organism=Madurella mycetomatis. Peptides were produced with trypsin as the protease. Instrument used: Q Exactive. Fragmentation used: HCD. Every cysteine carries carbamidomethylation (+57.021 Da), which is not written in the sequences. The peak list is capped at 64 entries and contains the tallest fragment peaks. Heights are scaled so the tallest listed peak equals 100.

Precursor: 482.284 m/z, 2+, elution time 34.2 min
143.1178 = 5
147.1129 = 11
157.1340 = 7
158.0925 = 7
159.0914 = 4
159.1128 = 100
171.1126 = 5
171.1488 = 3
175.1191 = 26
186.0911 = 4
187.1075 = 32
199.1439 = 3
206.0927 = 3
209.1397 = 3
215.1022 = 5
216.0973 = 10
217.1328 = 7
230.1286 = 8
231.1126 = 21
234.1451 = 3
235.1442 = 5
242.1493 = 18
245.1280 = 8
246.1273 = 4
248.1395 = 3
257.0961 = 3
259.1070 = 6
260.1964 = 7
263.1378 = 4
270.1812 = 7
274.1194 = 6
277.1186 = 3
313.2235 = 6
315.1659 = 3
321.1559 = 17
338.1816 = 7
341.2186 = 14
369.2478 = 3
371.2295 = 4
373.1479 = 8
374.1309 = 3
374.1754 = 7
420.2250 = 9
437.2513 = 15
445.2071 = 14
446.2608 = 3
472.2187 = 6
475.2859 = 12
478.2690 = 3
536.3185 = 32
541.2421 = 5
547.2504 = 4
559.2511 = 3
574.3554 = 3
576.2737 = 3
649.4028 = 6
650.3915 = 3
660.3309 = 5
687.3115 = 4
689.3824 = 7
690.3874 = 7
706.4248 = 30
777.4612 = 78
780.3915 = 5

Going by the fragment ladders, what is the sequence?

Neutral precursor mass: 962.553 Da, from m/z 482.284 at charge 2+.

The y-ion series, read from the C-terminus, with a start of 19.018 (water plus a proton):
y1 175.1191: +156.1013 = R
y2 338.1816: +163.0625 = Y
y3 437.2513: +99.0697 = V
y4 536.3185: +99.0672 = V
y5 649.4028: +113.0843 = L/I
y6 706.4248: +57.0220 = G
y7 777.4612: +71.0364 = A
The whole peptide (MH+) lies 186.10 above the last y ion, matching tentatively S + V, order unknown

In the b series, reading runs from the N-terminus and begins at a proton (1.007):
b2 187.1075: +186.1002 = tentatively S + V, order unknown
b? 315.1659: +128.0584 = tentatively Q, or A + G, order unknown

So far the sequence reads <gap 186.1002>AGLVVYR, with masses in place of the unread parts. I and L are not distinguished.

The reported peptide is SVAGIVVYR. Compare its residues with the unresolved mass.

186.1002 Da is SV, whose residues add up to 186.100.
Its calculated mass is 962.555 Da, and the precursor gives 962.553.

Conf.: almost certain
Ion assignments: 143.12: int. VA-CO | 158.09: y1-NH3 | 159.11: a2 | 171.11: int. VA | 171.15: int. VV-CO | 175.12: y1 | 187.11: b2 | 199.14: int. VV | 235.14: int. VY-CO | 242.15: int. AGI | 263.14: int. VY | 270.18: int. GIV | 315.17: b4 | 321.16: y2-NH3 | 338.18: y2 | 341.22: int. VAGI | 369.25: int. GIVV | 420.23: y3-NH3 | 437.25: y3 | 536.32: y4 | 649.40: y5 | 706.42: y6 | 777.46: y7